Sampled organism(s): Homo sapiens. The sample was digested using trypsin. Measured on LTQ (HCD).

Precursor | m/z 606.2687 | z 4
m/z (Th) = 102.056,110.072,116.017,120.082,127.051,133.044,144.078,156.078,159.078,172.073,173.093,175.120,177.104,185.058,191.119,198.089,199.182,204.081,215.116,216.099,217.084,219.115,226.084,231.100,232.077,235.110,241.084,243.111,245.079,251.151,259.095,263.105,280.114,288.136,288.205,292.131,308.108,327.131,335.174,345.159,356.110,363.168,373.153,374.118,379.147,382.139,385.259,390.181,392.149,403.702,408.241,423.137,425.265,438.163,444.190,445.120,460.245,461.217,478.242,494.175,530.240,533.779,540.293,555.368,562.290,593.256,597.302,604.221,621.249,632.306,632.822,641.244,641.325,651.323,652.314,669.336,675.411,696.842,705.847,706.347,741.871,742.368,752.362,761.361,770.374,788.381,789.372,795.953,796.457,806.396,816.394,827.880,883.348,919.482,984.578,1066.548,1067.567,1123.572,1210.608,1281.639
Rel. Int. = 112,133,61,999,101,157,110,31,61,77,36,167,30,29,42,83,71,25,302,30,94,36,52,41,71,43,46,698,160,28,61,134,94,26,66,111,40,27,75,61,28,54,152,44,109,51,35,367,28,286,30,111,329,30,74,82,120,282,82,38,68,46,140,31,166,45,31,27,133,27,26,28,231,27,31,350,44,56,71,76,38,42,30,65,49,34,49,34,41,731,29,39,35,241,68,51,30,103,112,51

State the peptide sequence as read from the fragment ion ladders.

Precursor (4+) at m/z 606.2687: neutral mass 2421.046 Da.

y ladder from the C-terminus, baseline water + proton = 19.018:
y1 175.120: +156.102 = R
y2 288.205: +113.085 = L/I
y3 425.265: +137.060 = H
y4 540.293: +115.028 = D
y5 669.336: +129.043 = E
y6 806.396: +137.060 = H
y7 919.482: +113.086 = L/I
y8 1066.548: +147.066 = F
y9 1123.572: +57.024 = G
y10 1210.608: +87.036 = S
y11 1281.639: +71.031 = A
Between the last y ion and the whole peptide (MH+): 1140.41 = an unread stretch

With a proton (1.007) as the starting point, the b ladder from the N-terminus reads:
b1 172.073: +171.066 = N with the terminal +57.02
b2 243.111: +71.038 = A
b3 390.181: +147.070 = F
b4 461.217: +71.036 = A
b5 621.249: +160.032 = C(+57.02)
b7 883.348: +262.099 = a mass that would fit D + F, or M + M

Between the cleavages of b 883.348 and y 1281.639, by the precursor mass: 258.07 = perhaps E + E

That gives [+57.0215]-NAFAC[+57.0215]{262.099}{258.07}ASGFLHEDHLR; these steps do not settle the rest. Each L may be isoleucine.

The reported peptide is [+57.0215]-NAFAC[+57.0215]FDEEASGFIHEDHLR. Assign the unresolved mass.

262.099 Da is FD, whose residues add up to 262.095.
258.07 Da is EE, whose residues add up to 258.085.
Total: 2421.044 Da calculated, 2421.046 Da from the precursor.

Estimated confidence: fairly high
Interpreted peaks: 120.082 is immonium F | 806.396 is y6 | 243.111 is b2 | 390.181 is b3 | 669.336 is y5 | 425.265 is y3 | 215.116 is a2 | 403.702 is y6++ | 461.217 is b4 | 919.482 is y7 | 641.325 is y11++ | 175.120 is y1 | 562.290 is y9++ | 245.079 is int DE | 133.044 is immonium C(cam) | 373.153 is b3-NH3 | 540.293 is y4 | 263.105 is int FD | 621.249 is b5 | 110.072 is immonium H | 460.245 is y7++ | 102.056 is immonium E | 1210.608 is y10 | 292.131 is int SGF | 423.137 is int C[+57.0215]FD | 144.078 is a1 | 379.147 is int FAC[+57.0215] | 1123.572 is y9 | 280.114 is int C[+57.0215]F-CO | 217.084 is int DE-CO | 198.089 is int ASG-H2O | 172.073 is b1 | 706.347 is y12++ iso1 | 335.174 is y5++ | 444.190 is b4-NH3 | 232.077 is int AC[+57.0215] | 705.847 is y12++ | 288.205 is y2 | 761.361 is y13-H2O++ | 159.078 is int AS | 259.095 is int EE | 696.842 is y12-H2O++ | 363.168 is int ASGF | 226.084 is b2-NH3 | 1066.548 is y8 | 382.139 is int HED | 1281.639 is y11 | 770.374 is y13++ | 789.372 is y6-NH3 | 533.779 is y8++ | 241.084 is int EE-H2O | 593.256 is a5 | 235.110 is int FD-CO | 191.119 is int AF-CO | 231.100 is int EE-CO | 308.108 is int C[+57.0215]F | 827.880 is y14++ | 494.175 is int AC[+57.0215]FD | 219.115 is int AF | 883.348 is b7 | 788.381 is y6-H2O | 652.314 is y5-NH3 | 216.099 is int ASG | 408.241 is y3-NH3 | 251.151 is int IH | 392.149 is int FDE | 651.323 is y5-H2O | 604.221 is b5-NH3 | 204.081 is int AC[+57.0215]-CO